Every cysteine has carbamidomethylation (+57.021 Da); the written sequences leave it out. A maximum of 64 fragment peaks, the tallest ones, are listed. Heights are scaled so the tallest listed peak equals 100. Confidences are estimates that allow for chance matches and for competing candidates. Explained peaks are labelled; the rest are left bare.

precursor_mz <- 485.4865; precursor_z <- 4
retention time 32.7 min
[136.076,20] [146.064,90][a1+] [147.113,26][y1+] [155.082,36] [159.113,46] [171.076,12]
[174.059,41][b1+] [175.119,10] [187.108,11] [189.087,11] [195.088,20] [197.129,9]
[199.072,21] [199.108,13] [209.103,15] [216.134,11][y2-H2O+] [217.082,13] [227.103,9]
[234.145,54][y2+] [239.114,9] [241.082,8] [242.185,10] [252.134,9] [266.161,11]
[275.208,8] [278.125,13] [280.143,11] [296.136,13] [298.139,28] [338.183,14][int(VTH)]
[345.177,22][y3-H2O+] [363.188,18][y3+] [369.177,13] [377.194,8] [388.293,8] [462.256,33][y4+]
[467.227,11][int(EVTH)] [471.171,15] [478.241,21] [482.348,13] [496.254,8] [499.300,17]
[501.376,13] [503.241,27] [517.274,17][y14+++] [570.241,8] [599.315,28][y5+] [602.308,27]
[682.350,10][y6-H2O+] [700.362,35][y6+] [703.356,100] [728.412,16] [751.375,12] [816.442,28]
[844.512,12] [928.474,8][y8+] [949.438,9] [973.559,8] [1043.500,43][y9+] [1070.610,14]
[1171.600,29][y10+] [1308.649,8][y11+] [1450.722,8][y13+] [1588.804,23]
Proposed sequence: [+42.0106]-MESVAAHKDEVTHVESK
Reliability: confident
Next best: n/a
Modifications: acetylation on the N-terminus | Molecular formula: C81H131N23O30S | Mass error: +0.8 ppm | Matched intensity: 40% | Precursor neutral mass: 1937.917 Da | Order not fixed by the main ion series: E2-S3, E10-V11
Likely interfering peptide: GPITVCAPR (2+), giving b2+ (155.082) | y1+ (175.119) | y4+ (503.241) | y5+ (602.308) | y6+ (703.356) | y7+ (816.442)

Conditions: Origin (species): Schistosoma mansoni. The sample: material: esophageal fragment; time: adult, 45 days after mouse infection. Enzyme used for proteolysis: trypsin.